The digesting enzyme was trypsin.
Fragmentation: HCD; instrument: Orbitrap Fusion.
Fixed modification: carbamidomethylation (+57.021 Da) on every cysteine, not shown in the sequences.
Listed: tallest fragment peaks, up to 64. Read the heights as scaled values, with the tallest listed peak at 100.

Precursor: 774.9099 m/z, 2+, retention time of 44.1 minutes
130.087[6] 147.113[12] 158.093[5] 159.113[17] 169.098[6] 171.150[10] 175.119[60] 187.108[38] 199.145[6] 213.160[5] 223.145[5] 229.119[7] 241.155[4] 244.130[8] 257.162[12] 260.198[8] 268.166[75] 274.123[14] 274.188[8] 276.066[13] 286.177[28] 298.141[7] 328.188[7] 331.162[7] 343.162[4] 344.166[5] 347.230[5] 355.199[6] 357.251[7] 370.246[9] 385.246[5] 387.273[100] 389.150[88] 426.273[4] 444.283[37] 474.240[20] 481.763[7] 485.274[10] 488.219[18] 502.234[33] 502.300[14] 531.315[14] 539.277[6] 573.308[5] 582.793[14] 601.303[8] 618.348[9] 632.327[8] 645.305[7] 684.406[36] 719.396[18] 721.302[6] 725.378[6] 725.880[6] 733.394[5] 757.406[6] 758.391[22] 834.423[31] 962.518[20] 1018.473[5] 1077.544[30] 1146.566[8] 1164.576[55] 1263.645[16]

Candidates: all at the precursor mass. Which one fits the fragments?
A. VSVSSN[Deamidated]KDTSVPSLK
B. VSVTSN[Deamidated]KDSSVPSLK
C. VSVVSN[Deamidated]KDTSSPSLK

(C)

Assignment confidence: 0.99
Peak identities: 130.087 = y1-NH3; 147.113 = y1; 159.113 = a2; 169.098 = b2-H2O; 171.150 = internal-VV-CO; 187.108 = b2; 199.145 = internal-VV; 244.130 = internal-N[Deamidated]K; 260.198 = y2; 268.166 = b3-H2O; 286.177 = b3; 331.162 = internal-SN[Deamidated]K; 347.230 = y3; 357.251 = a4; 385.246 = b4; 426.273 = y4-H2O; 444.283 = y4; 481.763 = y9++; 531.315 = y5; 539.277 = y10++; 582.793 = y11++; 618.348 = y6; 632.327 = y12++; 719.396 = y7; 725.378 = y14++; 725.880 = y14++ iso1; 834.423 = y8; 962.518 = y9; 1077.544 = y10; 1146.566 = y11-H2O; 1164.576 = y11; 1263.645 = y12